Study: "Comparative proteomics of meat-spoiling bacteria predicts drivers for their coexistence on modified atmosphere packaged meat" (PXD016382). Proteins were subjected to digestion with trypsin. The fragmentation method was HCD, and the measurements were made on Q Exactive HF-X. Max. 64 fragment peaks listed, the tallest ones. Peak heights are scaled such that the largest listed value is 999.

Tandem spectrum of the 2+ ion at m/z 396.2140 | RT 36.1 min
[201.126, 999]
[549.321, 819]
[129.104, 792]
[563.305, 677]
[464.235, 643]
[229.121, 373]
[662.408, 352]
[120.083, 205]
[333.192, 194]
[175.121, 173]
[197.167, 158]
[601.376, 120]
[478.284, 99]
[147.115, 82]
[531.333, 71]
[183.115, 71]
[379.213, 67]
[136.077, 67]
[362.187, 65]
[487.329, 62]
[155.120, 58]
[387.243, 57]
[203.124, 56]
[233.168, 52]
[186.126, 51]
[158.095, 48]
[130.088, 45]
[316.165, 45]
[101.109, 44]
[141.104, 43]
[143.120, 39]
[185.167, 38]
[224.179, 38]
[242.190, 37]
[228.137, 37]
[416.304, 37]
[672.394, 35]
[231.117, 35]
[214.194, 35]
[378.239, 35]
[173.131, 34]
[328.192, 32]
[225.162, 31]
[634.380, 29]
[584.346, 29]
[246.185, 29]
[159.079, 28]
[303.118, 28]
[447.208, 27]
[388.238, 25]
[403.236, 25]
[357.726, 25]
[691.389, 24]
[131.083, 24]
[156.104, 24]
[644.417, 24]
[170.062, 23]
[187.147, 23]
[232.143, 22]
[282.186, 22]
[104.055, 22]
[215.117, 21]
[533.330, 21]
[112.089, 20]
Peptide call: DLVMSAR
Probability correct: 90%
PTMs: none
Formula: C32H58N10O11S
Measured neutral mass: 790.413 Da
Fragment assignments: 104.06 immonium M, 112.09 immonium R-NH3, 131.08 int. SA-CO, 158.10 y1-NH3, 159.08 int. SA, 175.12 y1, 201.13 a2, 203.12 int. VM-CO, 229.12 b2, 231.12 int. VM, 316.17 y3-NH3, 328.19 b3, 333.19 y3, 447.21 y4-NH3, 464.24 y4, 563.31 y5
Likely also present: KIAVFGR (2+), giving 232.14 y2, 242.19 b2, 379.21 y3, 478.28 y4, 549.32 y5, 662.41 y6